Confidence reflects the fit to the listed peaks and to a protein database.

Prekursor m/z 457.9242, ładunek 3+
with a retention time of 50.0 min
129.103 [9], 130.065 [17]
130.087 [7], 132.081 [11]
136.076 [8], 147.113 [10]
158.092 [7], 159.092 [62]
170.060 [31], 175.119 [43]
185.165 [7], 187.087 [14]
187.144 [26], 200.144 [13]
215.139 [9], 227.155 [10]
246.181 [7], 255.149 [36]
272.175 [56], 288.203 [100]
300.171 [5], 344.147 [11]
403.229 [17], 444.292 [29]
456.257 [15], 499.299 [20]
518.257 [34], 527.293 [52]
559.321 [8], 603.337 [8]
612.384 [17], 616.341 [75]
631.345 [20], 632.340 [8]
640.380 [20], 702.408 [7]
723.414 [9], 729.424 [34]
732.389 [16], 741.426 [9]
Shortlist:
1) RLEGALTIDDLR, about even, 55%
2) RLDAALTIDDLR, about even, 40%
Precursor neutral mass: 1370.751 Da
Identified fragments for the first candidate:
158.09: y1-NH3+
175.12: y1+
187.14: internal-LT-CO
215.14: internal-LT
288.20: y2+
344.15: internal-IDD
403.23: y3+
456.26: b4+
499.30: a5+
518.26: y4+
527.29: b5+
612.38: a6+
631.35: y5+
640.38: b6+
723.41: b7-H2O+
732.39: y6+
741.43: b7+
Likely also present: WLGDAVVR (2+), giving b2+ 300.17, y4+ 444.29, y5+ 559.32, y6+ 616.34, y7+ 729.42

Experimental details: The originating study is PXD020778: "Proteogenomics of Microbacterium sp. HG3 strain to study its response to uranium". Organism(s): Microbacterium sp. Proteins were proteolysed with trypsin. Spectrometer: Q Exactive HF.